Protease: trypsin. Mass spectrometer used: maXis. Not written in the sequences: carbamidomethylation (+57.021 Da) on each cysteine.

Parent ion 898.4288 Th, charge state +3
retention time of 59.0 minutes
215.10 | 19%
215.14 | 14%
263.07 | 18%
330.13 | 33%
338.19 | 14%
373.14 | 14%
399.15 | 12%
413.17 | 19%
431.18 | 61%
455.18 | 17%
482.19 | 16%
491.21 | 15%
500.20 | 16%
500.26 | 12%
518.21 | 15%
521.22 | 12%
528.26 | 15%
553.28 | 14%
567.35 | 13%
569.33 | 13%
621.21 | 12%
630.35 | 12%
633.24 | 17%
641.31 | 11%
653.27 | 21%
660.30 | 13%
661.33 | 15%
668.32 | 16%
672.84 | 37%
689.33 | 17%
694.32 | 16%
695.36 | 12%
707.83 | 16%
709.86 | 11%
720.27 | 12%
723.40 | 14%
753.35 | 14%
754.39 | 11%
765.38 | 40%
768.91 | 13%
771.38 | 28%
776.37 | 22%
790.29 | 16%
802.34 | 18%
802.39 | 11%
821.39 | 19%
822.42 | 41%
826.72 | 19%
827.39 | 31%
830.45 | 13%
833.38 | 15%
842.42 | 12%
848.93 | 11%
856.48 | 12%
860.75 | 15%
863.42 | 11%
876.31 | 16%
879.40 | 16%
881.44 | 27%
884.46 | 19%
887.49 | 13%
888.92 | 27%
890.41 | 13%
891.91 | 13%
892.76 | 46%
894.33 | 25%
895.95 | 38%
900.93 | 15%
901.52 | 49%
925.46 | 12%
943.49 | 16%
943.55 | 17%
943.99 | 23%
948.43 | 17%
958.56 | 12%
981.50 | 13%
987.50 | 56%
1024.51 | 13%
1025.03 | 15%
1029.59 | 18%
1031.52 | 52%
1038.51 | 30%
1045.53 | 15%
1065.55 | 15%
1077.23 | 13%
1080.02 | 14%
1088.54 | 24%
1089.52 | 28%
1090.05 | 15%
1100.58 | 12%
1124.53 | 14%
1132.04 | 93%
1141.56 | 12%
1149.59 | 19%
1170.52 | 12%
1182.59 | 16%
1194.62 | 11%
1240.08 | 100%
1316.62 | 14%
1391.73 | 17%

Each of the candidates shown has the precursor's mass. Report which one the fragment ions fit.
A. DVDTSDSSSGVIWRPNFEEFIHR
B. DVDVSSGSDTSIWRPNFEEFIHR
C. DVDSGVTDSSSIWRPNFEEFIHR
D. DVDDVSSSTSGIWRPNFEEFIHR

A (DVDTSDSSSGVIWRPNFEEFIHR). For the b and y ions, the match counts are 16 for A, 8 for B, 7 for C and 7 for D.

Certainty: 0.99
Identified fragments:
1240.08 y21^2
1132.04 y19^2
431.18 b4
987.50 y16^2
892.76 parent-17^3
822.42 y12^2
672.84 y10^2
330.13 b3
894.33 b9
1088.54 y18^2
943.99 y15^2
215.10 b2
413.17 b4-18
633.24 b6
500.20 b5-18
876.31 b9-18
1182.59 y20^2
518.21 b5
1080.02 y18-17^2
753.35 b14^2
720.27 b7